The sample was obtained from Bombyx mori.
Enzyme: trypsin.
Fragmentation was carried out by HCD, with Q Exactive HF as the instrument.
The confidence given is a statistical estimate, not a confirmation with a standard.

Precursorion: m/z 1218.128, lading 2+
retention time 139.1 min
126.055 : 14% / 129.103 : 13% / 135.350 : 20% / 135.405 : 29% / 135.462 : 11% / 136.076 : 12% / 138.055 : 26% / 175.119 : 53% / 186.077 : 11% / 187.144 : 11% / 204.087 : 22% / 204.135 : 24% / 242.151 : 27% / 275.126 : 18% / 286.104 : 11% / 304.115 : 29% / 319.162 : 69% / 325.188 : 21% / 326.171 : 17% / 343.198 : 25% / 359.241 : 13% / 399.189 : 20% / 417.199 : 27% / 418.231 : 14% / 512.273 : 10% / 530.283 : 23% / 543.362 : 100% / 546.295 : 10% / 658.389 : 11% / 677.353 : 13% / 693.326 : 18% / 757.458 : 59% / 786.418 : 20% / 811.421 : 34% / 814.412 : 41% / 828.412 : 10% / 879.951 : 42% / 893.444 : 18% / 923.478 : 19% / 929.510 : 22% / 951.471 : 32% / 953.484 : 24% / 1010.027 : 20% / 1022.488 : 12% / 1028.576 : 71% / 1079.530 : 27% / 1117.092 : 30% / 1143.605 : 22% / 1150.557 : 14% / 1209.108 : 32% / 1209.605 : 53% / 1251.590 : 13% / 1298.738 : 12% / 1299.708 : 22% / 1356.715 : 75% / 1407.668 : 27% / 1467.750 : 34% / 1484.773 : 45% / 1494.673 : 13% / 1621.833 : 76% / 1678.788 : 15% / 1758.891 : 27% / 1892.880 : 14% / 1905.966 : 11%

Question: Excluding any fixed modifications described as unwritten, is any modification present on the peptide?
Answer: No.

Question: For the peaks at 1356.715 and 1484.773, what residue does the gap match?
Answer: The interval measures 128.058 and matches glutamine (Q), residue mass 128.059.

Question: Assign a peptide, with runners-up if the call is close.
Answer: SDTILFHHQGGVDVGDVDALAIR (0.99)

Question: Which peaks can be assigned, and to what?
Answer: y1 at 175.119, HH internal at 275.126, b3-H2O at 286.104, b3 at 304.115, y3 at 359.241, b4-H2O at 399.189, b4 at 417.199, b5-H2O at 512.273, b5 at 530.283, y5 at 543.362, y6 at 658.389, b6 at 677.353, y7 at 757.458, a7 at 786.418, y16(2+) at 811.421, b7 at 814.412, y17(2+) at 879.951, a8 at 923.478, y9 at 929.510, b8 at 951.471, y18(2+) at 953.484, y19(2+) at 1010.027, y10 at 1028.576, b9 at 1079.530, y21(2+) at 1117.092, y11 at 1143.605, p-H2O(2+) at 1209.108, p-NH3(2+) at 1209.605, y14 at 1356.715, b13 at 1407.668, y15-NH3 at 1467.750, y15 at 1484.773, y16 at 1621.833, b16 at 1678.788, y17 at 1758.891, b18 at 1892.880, y18 at 1905.966